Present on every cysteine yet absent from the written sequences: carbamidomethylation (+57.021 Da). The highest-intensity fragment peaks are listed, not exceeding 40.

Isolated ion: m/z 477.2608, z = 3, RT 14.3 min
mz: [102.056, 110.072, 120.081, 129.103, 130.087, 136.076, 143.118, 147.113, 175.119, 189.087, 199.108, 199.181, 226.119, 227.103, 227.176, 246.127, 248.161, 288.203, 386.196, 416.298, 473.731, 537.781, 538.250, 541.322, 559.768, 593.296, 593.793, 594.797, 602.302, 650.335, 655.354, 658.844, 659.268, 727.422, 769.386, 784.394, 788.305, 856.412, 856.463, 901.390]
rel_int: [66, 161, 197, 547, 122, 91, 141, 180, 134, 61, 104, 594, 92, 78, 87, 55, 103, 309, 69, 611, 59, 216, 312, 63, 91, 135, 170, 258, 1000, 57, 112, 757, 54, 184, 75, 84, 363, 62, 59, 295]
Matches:
1. IIEEREEDLRK [99%]
Formula: C60H104N18O22; Calculated mass: 1428.7573 Da; Mass error: +2.3 ppm; Intensity explained: 55%; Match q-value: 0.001; Protein match: Spectrin alpha chain, non-erythrocytic 1-like (LOC116308157, A0A6P8J9G7); Precursor neutral mass: 1428.761 Da; Order taken from the database: E4-D8, L9-R10
What each peak is: 147.113 y1 +K, 416.298 y3 +LR, 537.781 y8^2, 602.302 y9^2 +E, 658.844 y10^2 +I, 227.176 b2 +II, 129.103 y1-H2O, 130.087 y1-NH3, 593.296 y9-H2O^2, 593.793 y9-NH3^2, 650.335 y10-NH3^2, 199.181 a2, 102.056 imm. E

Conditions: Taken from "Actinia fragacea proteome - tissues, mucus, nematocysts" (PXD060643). The analysed material came from Actinia fragacea. The sample: extract: SDT buffer protein extract, trypsin digest. Digestion of the proteins employed trypsin. Instrument: Q Exactive HF, HCD.